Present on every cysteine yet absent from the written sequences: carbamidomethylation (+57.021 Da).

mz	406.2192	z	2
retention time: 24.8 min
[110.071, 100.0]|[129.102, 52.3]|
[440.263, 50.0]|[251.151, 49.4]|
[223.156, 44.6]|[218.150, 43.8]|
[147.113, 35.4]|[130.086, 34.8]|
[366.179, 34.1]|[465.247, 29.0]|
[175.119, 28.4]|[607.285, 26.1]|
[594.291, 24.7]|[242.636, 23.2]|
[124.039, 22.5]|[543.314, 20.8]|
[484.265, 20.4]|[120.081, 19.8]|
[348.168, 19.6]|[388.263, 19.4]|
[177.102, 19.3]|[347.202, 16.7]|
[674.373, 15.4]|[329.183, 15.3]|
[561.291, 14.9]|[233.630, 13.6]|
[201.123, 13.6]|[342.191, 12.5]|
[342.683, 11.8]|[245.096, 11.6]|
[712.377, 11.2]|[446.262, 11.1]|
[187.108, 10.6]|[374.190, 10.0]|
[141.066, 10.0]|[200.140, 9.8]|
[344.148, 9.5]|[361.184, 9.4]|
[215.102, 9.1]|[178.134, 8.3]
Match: HLDVEAK
Certainty: 0.99
Mods: none | Elemental formula: C35H58N10O12 | Calculated monoisotopic mass: 810.4236 Da | Precursor error: +0.3 ppm | Bond coverage: 6 of 6 | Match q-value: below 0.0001 | Protein's organism: Mycobacterium tuberculosis | Precursor neutral mass: 810.424 Da | Residues the ladder does not order: none
Annotation:
[110.071, 100.0] imm H|[129.102, 52.3] y1-H2O+|
[440.263, 50.0] unassigned|[251.151, 49.4] b2+|
[223.156, 44.6] a2+|[218.150, 43.8] y2+|
[147.113, 35.4] y1+|[130.086, 34.8] y1-NH3+|
[366.179, 34.1] b3+|[465.247, 29.0] b4+|
[175.119, 28.4] unassigned|[607.285, 26.1] unassigned|
[594.291, 24.7] b5+|[242.636, 23.2] unassigned|
[124.039, 22.5] unassigned|[543.314, 20.8] unassigned|
[484.265, 20.4] unassigned|[120.081, 19.8] unassigned|
[348.168, 19.6] b3-H2O+|[388.263, 19.4] unassigned|
[177.102, 19.3] unassigned|[347.202, 16.7] unassigned|
[674.373, 15.4] y6+|[329.183, 15.3] y3-H2O+|
[561.291, 14.9] y5+|[233.630, 13.6] unassigned|
[201.123, 13.6] y2-NH3+|[342.191, 12.5] unassigned|
[342.683, 11.8] unassigned|[245.096, 11.6] unassigned|
[712.377, 11.2] unassigned|[446.262, 11.1] y4+|
[187.108, 10.6] int DV-CO|[374.190, 10.0] unassigned|
[141.066, 10.0] unassigned|[200.140, 9.8] y2-H2O+|
[344.148, 9.5] int DVE|[361.184, 9.4] unassigned|
[215.102, 9.1] int DV|[178.134, 8.3] unassigned

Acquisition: Sampled organism(s): Mycobacterium tuberculosis H37Rv. Cleaved with trypsin. For these measurements the instrument was Orbitrap Eclipse.